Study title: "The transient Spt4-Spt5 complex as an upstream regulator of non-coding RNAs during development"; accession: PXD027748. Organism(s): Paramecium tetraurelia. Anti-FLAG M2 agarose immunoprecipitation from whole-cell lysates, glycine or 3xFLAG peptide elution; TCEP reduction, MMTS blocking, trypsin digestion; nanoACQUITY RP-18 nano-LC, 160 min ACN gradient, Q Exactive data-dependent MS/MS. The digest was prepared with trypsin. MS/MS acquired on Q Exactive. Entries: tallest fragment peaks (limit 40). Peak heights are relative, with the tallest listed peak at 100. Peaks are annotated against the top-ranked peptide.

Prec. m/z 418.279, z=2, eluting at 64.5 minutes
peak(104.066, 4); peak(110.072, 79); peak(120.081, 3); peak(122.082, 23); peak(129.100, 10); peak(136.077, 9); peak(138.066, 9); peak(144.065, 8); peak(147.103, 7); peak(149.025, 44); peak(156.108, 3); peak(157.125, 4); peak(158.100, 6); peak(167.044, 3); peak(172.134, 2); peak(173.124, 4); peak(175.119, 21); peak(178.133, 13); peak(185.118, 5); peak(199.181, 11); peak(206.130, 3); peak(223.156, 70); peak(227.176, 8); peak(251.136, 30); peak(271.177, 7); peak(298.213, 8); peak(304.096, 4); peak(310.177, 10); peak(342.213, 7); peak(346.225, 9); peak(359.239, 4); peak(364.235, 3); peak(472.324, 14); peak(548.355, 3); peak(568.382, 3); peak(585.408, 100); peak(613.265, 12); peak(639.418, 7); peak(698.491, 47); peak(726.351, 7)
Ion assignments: 175.119 = y1, 359.239 = y3, 472.324 = y4, 585.408 = y5, 698.491 = y6, 364.235 = b3, 548.355 = b5, 271.177 = y2-17, 342.213 = y3-17, 568.382 = y5-17, 346.225 = b3-18, 223.156 = a2, 199.181 = int. IL-28, 227.176 = int. IL, 298.213 = int. LLA, 110.072 = immonium H
Match: HILLAIR (confidence 0.99)
Modified residues: none | Elemental formula: C39H70N12O8 | Share of listed intensity explained: 63% | Bonds covered: 6 of 6 | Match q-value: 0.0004